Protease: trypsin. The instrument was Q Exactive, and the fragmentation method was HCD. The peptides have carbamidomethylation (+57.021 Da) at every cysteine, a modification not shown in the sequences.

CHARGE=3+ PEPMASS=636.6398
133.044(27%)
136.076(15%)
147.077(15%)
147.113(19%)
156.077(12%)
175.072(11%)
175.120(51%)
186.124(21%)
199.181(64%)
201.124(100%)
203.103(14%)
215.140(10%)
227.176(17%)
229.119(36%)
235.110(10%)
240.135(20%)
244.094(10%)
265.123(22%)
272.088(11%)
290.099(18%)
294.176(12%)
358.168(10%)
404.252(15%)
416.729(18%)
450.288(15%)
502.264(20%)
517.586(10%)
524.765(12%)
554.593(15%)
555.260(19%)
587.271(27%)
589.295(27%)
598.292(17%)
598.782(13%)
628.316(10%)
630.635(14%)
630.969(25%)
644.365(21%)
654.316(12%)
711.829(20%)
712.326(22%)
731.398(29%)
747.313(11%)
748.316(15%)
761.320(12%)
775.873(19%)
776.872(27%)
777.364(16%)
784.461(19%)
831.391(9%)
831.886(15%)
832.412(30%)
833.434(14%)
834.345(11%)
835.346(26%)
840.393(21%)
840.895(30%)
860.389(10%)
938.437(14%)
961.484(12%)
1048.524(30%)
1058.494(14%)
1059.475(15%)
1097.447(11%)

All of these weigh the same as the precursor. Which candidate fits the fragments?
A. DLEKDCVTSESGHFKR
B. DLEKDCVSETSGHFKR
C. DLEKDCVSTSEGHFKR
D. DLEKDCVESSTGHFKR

B, namely DLEKDCVSETSGHFKR. Ion matches (b and y): 15 for A, 17 for B, 15 for C and 15 for D.

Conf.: firm
What each peak is:
* 133.044 = imm(C(cam))
* 175.120 = y1
* 201.124 = a2
* 229.119 = b2
* 294.176 = y4++
* 358.168 = b3
* 416.729 = y7++
* 450.288 = y3
* 517.586 = y13+++
* 524.765 = y9++
* 630.635 = precursor-H2O+++
* 630.969 = precursor-NH3+++
* 644.365 = y5
* 654.316 = y11++
* 711.829 = y12++
* 712.326 = y12++ iso1
* 731.398 = y6
* 761.320 = b6
* 775.873 = y13++
* 831.391 = y14-H2O++
* 831.886 = y14-NH3++
* 840.393 = y14++
* 840.895 = y14++ iso1
* 860.389 = b7
* 961.484 = y8
* 1048.524 = y9